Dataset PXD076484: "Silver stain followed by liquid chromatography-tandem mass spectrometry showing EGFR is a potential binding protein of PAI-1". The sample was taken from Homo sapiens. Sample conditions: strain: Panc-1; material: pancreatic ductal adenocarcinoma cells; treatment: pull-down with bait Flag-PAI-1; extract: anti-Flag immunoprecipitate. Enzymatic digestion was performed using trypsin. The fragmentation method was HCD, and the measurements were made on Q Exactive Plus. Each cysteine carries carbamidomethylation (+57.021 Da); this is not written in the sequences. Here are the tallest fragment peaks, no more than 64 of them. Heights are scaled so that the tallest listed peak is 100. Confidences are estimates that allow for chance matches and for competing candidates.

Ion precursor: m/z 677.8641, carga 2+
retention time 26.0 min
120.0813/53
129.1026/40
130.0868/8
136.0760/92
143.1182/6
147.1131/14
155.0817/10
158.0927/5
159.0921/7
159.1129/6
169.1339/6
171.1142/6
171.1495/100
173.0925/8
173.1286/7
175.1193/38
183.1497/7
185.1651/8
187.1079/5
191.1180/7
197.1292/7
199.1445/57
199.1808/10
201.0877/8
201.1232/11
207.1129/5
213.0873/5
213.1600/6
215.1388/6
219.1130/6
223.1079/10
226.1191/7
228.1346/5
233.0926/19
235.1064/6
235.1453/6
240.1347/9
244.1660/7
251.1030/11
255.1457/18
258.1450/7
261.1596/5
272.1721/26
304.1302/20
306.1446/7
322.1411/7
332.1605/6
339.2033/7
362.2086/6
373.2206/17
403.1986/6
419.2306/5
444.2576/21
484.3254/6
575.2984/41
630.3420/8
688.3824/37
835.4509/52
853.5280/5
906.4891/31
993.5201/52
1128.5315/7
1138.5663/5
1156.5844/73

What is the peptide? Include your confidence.
VVYSAFLMATPR
Confidence: high
Alternative assignments: -

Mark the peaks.
- y1, 175.1193
- y2, 272.1721
- y3, 373.2206
- y4, 444.2576
- y5, 575.2984
- y6, 688.3824
- y7, 835.4509
- y8, 906.4891
- y9, 993.5201
- y10, 1156.5844
- b2, 199.1445
- b3, 362.2086
- y1-NH3, 158.0927
- y2-NH3, 255.1457
- y10-H2O, 1138.5663
- a2, 171.1495
- AT-H2O internal, 155.0817
- AT internal, 173.0925
- AF-CO internal, 191.1180
- AF internal, 219.1130
- YS-CO internal, 223.1079
- YS-H2O internal, 233.0926
- YS internal, 251.1030
- FL internal, 261.1596
- YSA-H2O internal, 304.1302
- SAF internal, 306.1446
- YSA internal, 322.1411
- SAFL internal, 419.2306
- imm. F, 120.0813
- imm. Y, 136.0760

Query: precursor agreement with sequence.
Expected m/z 677.8630; deviation +1.6 ppm.